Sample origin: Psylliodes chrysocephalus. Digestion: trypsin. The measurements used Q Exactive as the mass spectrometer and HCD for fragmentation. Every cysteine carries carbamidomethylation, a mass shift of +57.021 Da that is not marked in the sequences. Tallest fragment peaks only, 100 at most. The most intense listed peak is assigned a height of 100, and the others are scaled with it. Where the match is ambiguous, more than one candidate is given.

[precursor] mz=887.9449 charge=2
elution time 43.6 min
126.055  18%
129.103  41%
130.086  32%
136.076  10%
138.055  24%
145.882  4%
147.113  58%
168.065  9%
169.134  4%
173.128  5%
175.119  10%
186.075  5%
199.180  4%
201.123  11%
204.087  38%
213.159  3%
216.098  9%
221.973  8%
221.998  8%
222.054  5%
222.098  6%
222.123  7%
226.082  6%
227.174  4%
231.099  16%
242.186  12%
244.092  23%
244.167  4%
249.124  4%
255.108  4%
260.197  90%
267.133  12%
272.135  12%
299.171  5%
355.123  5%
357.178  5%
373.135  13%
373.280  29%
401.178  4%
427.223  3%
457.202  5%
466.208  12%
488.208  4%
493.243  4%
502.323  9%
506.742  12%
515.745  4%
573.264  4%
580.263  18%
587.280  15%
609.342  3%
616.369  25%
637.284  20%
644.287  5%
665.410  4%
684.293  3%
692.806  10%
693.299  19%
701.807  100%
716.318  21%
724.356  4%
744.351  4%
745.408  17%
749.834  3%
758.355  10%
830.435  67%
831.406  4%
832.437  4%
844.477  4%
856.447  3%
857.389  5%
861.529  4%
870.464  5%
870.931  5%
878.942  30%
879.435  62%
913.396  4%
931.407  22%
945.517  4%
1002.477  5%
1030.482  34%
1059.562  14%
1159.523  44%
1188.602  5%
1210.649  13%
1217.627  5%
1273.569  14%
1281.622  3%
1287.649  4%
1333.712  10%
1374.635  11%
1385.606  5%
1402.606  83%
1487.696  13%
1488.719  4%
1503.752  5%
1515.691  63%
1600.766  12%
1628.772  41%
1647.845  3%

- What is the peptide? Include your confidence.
  DRESVENTVENEILK (high)

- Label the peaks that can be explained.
  701.807 (b_12²⁺), 260.197 (y_2), 1402.606 (b_12), 830.435 (y_14²⁺), 1515.691 (b_13), 879.435 (precursor-NH3²⁺), 147.113 (y_1), 1159.523 (b_10), 129.103 (y_1-H2O), 1628.772 (b_14), 1030.482 (b_9), 130.086 (y_1-NH3), 878.942 (precursor-H2O²⁺), 373.280 (y_3), 616.369 (y_5), 244.092 (int. EN), 931.407 (b_8), 716.318 (b_6), 637.284 (b_11²⁺), 693.299 (b_12-NH3²⁺), 580.263 (b_10²⁺), 745.408 (y_6), 587.280 (b_5), 1059.562 (y_9), 1273.569 (b_11), 373.135 (int. ENE), 1487.696 (a_13), 242.186 (y_2-H2O), 466.208 (b_8²⁺), 506.742 (b_9-H2O²⁺), 272.135 (b_2), 201.123 (int. TV), 692.806 (b_12-H2O²⁺), 758.355 (b_13²⁺), 502.323 (y_4), 216.098 (int. NT), 226.082 (int. EN-H2O), 457.202 (b_8-H2O²⁺), 173.128 (int. TV-CO), 1188.602 (y_10), 357.178 (int. NEI), 355.123 (int. ENE-H2O), 1503.752 (y_13), 255.108 (b_2-NH3), 913.396 (b_8-H2O), 199.180 (int. IL-CO), 227.174 (int. IL), 844.477 (y_7), 401.178 (b_3), 515.745 (b_9²⁺), 488.208 (b_4), 945.517 (y_8), 749.834 (b_13-NH3²⁺)

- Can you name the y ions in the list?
  y1, y2, y3, y4, y5, y6, y7, y8, y9, y10, y13 and y14.

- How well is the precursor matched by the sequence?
  The theoretical m/z is 887.9445, which gives an error of +0.4 ppm.

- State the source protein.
  Icarapin-like (PSYICH_LOCUS4797, A0A9P0CR98), residues 179 to 193.